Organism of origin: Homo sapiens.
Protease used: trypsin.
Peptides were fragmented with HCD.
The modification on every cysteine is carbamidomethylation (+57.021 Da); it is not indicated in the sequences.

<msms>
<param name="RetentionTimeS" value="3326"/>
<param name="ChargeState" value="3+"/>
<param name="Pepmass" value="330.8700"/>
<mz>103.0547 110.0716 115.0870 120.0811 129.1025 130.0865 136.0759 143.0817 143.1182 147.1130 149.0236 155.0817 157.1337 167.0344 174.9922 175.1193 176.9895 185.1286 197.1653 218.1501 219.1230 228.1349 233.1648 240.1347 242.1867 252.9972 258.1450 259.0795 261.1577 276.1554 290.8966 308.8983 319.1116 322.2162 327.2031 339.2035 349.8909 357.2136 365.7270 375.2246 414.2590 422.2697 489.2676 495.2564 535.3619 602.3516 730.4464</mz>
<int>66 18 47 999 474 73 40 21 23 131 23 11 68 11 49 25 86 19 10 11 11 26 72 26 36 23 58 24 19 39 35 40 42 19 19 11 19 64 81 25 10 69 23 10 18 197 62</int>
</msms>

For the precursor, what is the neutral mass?
989.588 Da = 3 × (m/z − 1.00728).

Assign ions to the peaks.
147.1130 y1 +K | 276.1554 y2 +E | 375.2246 y3 +V | 489.2676 y4 +N | 602.3516 y5 +L | 730.4464 y6 +K | 365.7270 y6^2+ | 422.2697 y7^2+ +L | 261.1577 b2 +FL | 129.1025 y1-H2O | 130.0865 y1-NH3 | 258.1450 y2-H2O | 357.2136 y3-H2O | 233.1648 a2 | 228.1349 LN internal | 242.1867 LK internal | 327.2031 LNV internal | 120.0811 immonium F

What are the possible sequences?
FLKLNVEK
P(correct): 99%

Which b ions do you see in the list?
b2.

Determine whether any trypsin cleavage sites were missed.
Yes, 1; the enzyme did not cut after K3.

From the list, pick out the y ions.
y1, y2, y3, y4, y5, y6 and y7.